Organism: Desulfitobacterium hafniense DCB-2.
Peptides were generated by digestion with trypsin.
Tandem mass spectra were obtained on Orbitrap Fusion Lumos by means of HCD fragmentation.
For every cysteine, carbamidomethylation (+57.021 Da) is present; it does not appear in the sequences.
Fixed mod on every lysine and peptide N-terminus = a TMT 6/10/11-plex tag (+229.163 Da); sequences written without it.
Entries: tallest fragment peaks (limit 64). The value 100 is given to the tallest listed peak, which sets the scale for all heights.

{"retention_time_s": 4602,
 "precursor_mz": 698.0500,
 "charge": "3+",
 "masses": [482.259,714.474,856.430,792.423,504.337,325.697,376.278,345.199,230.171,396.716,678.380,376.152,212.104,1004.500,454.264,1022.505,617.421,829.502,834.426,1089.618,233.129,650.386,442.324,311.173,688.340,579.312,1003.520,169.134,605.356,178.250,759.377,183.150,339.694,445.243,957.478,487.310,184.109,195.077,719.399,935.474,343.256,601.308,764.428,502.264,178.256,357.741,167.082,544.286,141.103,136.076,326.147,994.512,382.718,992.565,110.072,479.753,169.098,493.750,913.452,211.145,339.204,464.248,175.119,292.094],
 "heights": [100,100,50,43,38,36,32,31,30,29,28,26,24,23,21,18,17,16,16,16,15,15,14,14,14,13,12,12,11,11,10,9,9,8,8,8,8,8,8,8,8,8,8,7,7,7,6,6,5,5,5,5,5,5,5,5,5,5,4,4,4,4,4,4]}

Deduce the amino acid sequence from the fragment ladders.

The precursor appears at m/z 698.0500 with charge 3+; its neutral mass is 2091.128 Da.

y series (read from the C-terminus; start 19.018, water plus a proton):
y1 376.278: +357.260 = K(+229.16)
y2 504.337: +128.059 = Q
y3 617.421: +113.084 = L/I
y4 714.474: +97.053 = P
y5 829.502: +115.028 = a mass that would fit D
y6 992.565: +163.063 = Y
y7 1089.618: +97.053 = P
Spacing between the final y ion and MH+: 1002.52 = an unresolved gap

b ladder from the N-terminus, baseline proton = 1.007:
b1 345.199: +344.192 = D with the terminal +229.16
b2 482.259: +137.060 = H
b3 579.312: +97.053 = P
b4 678.380: +99.068 = V
b5 792.423: +114.043 = N
b7 1003.520: +211.097 = a gap that may be N + P (this step gives no order)

These steps get as far as DHPVN<211.097>PY<115.028>PLQK, leaving the gaps open. L stands for leucine or isoleucine, which have the same mass.

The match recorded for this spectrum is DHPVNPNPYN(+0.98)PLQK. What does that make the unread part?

PN weighs 211.096, for the gap of 211.097.
N(+0.98) weighs 115.027, for the gap of 115.028.
The peptide's calculated mass is 2091.115 Da.

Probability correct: 99%
Ions assigned: 110.072: Imm-H, 136.076: Imm-Y, 183.150: int(PL-CO), 184.109: int(NP-CO), 211.145: int(PL), 212.104: int(NP), 230.171: tag ion, 311.173: int(PVN), 326.147: int(NPN), 339.204: int(PLQ), 339.694: b4++, 345.199: b1, 357.741: y4++, 376.152: int(PYN(+0.98)), 376.278: y1, 396.716: b5++, 445.243: b6++, 454.264: a2, 464.248: b2-H2O, 482.259: b2, 487.310: y2-NH3, 493.750: b7-NH3++, 502.264: b7++, 504.337: y2, 579.312: b3, 617.421: y3, 650.386: a4, 678.380: b4, 714.474: y4, 764.428: a5, 792.423: b5, 829.502: y5, 992.565: y6, 1003.520: b7, 1089.618: y7